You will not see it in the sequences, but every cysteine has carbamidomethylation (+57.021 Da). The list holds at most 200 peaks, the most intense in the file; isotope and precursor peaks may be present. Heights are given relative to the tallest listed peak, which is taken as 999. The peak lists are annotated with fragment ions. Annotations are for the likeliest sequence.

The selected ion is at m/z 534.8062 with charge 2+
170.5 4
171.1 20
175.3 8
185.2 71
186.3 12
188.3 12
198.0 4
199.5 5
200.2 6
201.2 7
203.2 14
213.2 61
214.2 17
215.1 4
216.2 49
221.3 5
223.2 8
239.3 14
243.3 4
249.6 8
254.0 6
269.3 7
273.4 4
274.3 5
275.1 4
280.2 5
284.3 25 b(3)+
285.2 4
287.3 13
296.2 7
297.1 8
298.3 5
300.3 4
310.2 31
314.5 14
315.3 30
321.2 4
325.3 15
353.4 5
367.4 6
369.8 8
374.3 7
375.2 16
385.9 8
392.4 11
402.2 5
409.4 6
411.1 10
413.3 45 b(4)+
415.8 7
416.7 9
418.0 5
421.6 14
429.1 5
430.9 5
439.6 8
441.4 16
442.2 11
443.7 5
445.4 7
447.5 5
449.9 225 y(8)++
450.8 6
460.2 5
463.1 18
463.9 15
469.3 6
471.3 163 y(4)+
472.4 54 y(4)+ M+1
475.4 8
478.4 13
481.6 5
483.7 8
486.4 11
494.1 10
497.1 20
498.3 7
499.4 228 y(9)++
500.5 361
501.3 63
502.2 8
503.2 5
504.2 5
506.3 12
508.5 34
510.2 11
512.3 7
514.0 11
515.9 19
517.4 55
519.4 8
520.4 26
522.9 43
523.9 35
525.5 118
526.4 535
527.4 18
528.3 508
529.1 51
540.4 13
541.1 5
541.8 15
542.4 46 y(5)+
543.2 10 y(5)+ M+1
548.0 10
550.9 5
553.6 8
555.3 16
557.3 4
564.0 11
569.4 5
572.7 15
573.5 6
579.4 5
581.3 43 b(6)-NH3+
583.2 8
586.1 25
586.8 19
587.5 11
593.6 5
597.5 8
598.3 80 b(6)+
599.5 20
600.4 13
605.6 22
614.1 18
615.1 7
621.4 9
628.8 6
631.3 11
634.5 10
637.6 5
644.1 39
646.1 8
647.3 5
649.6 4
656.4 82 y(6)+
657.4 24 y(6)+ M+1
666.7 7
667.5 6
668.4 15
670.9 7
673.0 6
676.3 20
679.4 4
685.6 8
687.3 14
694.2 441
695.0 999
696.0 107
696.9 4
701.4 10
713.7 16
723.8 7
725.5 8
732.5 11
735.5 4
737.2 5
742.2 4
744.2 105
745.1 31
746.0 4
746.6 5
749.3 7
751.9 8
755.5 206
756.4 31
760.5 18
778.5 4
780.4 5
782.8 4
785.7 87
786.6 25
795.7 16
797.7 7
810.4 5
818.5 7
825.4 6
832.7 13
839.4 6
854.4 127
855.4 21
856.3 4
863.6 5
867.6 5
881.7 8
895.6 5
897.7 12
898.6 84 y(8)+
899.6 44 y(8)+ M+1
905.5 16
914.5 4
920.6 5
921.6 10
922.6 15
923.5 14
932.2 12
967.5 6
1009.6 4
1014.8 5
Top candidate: AVIENAPNLK (prob. 99%)
PTMs: none | Molecular formula: C47H81N13O15 | Calculated mass: 1067.5975 Da | Precursor mass error: +0.3 ppm | Share of listed intensity explained: 17% | Bonds covered: 6 of 9 | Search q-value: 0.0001 | Observed mass: 1067.598 Da

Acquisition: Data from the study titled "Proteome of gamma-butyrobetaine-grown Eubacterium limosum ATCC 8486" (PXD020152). The specimen is from Eubacterium limosum. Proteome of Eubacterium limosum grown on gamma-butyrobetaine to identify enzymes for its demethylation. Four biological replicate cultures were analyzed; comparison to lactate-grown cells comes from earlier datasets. The sample: strain: ATCC 8486; genome: CP019962.1; material: cells; treatment: gamma-butyrobetaine as growth substrate; dose: 50 mM; medium: defined anaerobic low salt medium. The peptides result from digestion with trypsin. Source instrument: Orbitrap Fusion. Fragment tolerance: 0.5 m/z.